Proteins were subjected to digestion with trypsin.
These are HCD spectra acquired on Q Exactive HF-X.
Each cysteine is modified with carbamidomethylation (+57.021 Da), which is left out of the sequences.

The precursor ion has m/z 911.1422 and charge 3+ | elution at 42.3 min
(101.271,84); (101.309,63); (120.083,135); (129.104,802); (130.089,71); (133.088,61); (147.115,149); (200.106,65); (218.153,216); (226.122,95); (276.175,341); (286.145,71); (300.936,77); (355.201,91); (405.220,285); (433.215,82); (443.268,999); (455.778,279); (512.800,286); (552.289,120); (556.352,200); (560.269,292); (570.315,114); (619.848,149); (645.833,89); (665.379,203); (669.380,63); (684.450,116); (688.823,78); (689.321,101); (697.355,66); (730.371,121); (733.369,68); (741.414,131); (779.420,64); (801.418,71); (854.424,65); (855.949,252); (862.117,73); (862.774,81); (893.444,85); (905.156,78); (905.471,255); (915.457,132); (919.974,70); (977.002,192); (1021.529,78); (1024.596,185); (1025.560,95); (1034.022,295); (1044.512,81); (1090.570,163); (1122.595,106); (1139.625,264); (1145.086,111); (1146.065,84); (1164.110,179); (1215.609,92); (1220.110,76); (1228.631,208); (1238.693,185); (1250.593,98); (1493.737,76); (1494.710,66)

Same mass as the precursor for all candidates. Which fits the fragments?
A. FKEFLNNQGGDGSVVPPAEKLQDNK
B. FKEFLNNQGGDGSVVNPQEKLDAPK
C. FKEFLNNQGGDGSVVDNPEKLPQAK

Answer: C
Matched b and y ions: 20 for A, 21 for B and 26 for C.

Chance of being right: 99%
Explained peaks:
- y1, 147.115
- y2, 218.153
- y4, 443.268
- y5, 556.352
- y6, 684.450
- y8++, 455.778
- y9, 1024.596
- y9++, 512.800
- y10, 1139.625
- y10++, 570.315
- y11, 1238.693
- y11++, 619.848
- y12++, 669.380
- y14++, 741.414
- y17++, 855.949
- y18++, 919.974
- y19++, 977.002
- y20++, 1034.022
- y21++, 1090.570
- y22++, 1164.110
- y23++, 1228.631
- y24+++, 862.117
- b2, 276.175
- b3, 405.220
- b4, 552.289
- b5, 665.379
- b6, 779.420
- b8, 1021.529
- b11, 1250.593
- b14, 1493.737
- b16++, 854.424
- b21++, 1145.086
- y1-H2O, 129.104
- y1-NH3, 130.089
- y10-NH3, 1122.595
- y23-NH3++, 1220.110
- b13-H2O++, 688.823
- b13-NH3++, 689.321
- precursor-NH3+++, 905.471
- internal QA, 200.106
- internal PQ, 226.122
- internal PEK, 355.201
- imm F, 120.083